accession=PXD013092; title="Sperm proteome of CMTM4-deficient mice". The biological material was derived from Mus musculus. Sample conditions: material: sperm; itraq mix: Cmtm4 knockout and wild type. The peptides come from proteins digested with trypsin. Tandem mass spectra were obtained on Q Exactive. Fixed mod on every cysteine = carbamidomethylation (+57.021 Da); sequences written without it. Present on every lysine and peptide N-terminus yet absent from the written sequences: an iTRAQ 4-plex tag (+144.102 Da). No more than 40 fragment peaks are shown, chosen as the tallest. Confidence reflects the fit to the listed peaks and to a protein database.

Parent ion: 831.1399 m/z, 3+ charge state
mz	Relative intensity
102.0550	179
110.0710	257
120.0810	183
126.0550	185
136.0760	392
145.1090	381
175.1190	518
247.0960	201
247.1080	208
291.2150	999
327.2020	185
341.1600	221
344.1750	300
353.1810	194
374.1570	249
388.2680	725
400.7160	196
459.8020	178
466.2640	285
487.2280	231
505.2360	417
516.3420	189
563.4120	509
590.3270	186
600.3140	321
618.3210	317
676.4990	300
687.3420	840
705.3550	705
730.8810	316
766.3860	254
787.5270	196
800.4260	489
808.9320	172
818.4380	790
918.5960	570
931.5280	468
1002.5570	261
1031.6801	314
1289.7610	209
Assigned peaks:
291.2150  y1 +K
563.4120  y2 +K
676.4990  y3 +L
918.5960  y5 +NQ
459.8020  y5²⁺
1031.6801  y6 +I
516.3420  y6²⁺
1289.7610  y8 +EE
505.2360  b4
618.3210  b5 +I
705.3550  b6 +S
818.4380  b7 +L
931.5280  b8 +L
1002.5570  b9 +A
787.5270  y4-NH3
487.2280  b4-H2O
600.3140  b5-H2O
687.3420  b6-H2O
800.4260  b7-H2O
590.3270  a5
102.0550  E immonium
145.1090  whole tag
Peptide: N(+0.98)GSTISLLAAEEEINQLKK
Match probability: 95%
Other contenders: nothing close
Mass error: +2.9 ppm
Share of listed intensity explained: 64%
Bonds covered: 12 of 18
Protein match: Mitochondria-eating protein (Spata18, Q0P557)
Protein positions: 152-170
Protein's organism: Mus musculus
Order taken from the database: N1-T4, A10-E11, N15-Q16